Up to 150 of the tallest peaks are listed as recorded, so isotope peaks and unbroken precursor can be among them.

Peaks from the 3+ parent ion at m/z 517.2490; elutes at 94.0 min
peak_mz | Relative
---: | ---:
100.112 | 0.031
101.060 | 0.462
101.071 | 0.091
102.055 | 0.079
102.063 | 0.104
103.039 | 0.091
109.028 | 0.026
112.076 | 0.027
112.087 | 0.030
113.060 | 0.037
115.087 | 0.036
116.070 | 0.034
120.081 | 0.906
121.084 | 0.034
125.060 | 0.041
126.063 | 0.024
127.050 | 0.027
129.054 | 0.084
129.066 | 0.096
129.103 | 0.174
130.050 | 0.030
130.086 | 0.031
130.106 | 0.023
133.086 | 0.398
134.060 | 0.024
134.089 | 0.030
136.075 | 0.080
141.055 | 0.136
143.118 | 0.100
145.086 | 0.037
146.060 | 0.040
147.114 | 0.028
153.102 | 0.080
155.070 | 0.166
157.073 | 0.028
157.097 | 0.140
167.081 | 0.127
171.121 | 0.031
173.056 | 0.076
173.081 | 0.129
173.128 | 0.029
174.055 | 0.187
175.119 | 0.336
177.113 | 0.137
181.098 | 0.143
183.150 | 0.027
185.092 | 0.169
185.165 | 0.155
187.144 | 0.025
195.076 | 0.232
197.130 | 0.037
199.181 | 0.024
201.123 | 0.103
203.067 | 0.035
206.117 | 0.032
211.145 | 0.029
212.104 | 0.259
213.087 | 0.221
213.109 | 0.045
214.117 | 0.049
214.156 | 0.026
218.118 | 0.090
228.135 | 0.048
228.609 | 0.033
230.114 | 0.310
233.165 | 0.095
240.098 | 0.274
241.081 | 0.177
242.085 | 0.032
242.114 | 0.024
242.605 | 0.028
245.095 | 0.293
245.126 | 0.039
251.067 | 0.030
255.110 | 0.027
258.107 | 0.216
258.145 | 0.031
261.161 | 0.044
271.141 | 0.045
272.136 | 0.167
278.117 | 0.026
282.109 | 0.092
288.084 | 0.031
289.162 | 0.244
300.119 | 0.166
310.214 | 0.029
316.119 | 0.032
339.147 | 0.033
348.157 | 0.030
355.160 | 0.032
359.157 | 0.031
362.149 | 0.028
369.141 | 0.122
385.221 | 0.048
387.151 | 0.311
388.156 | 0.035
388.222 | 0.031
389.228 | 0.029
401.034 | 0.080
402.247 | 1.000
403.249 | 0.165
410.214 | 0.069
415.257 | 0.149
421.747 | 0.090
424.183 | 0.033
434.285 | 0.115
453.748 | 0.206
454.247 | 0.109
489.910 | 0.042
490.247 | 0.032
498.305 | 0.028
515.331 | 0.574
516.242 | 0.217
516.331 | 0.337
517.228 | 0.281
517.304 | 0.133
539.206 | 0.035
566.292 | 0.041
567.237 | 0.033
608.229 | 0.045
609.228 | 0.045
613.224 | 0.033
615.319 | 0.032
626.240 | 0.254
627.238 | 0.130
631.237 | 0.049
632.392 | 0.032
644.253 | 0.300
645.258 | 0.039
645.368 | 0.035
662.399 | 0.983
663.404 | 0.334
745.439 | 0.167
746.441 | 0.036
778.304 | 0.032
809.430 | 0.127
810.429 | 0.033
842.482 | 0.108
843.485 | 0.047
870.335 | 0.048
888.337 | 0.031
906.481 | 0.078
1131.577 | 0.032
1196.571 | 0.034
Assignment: QEPSDSPM(+15.99)FIINR (prob. 0.99)
Mods: oxidation on M8
Mass error: +0.6 ppm
Protein: Desmoglein-1 (DSG1, Q02413)
Position in protein: 201-213
Protein's organism: Homo sapiens
Measured neutral mass: 1548.725 Da
Stretches of unproven order: Q1-E2, S4-S6
Peaks accounted for:
- 101.071: a1
- 102.055: immonium E
- 112.087: immonium R-NH3
- 120.081: immonium F
- 121.084: immonium F isotope
- 145.086: y2++
- 157.097: int. PS-CO
- 167.081: int. PS-H2O
- 175.119: y1
- 185.092: int. PS
- 203.067: int. SD
- 228.135: int. IN
- 230.114: a2
- 233.165: int. FI-CO
- 240.098: b2-H2O
- 241.081: b2-NH3
- 242.085: b2-NH3 isotope
- 245.095: int. PM(+15.99)
- 258.107: b2
- 261.161: int. FI
- 272.136: y2-NH3
- 282.109: int. PSD-H2O
- 289.162: y2
- 300.119: int. PSD
- 355.160: b3
- 385.221: y3-NH3
- 387.151: int. PSDS
- 388.156: int. PSDS isotope
- 402.247: y3
- 403.249: y3 isotope
- 421.747: y7-CH4SO++
- 424.183: b4-H2O
- 453.748: y7++
- 454.247: y7++ isotope
- 498.305: y4-NH3
- 515.331: y4
- 516.331: y4 isotope
- 539.206: b5-H2O
- 626.240: b6-H2O
- 627.238: b6-H2O isotope
- 631.237: int. PSDSPM(+15.99)
- 644.253: b6
- 645.258: b6 isotope
- 645.368: y5-NH3
- 662.399: y5
- 663.404: y5 isotope
- 745.439: y6-CH4SO
- 746.441: y6-CH4SO isotope
- 809.430: y6
- 810.429: y6 isotope
- 870.335: b8-H2O
- 888.337: b8
- 906.481: y7
- 1131.577: y10-CH4SO

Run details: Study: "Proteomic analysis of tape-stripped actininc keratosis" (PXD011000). Organism: Homo sapiens. Sample details: material: skin stratum corneum (tape strip); clinical group: normal skin. The enzyme used for digestion was trypsin. MS2 spectra: HCD, acquired on Q Exactive.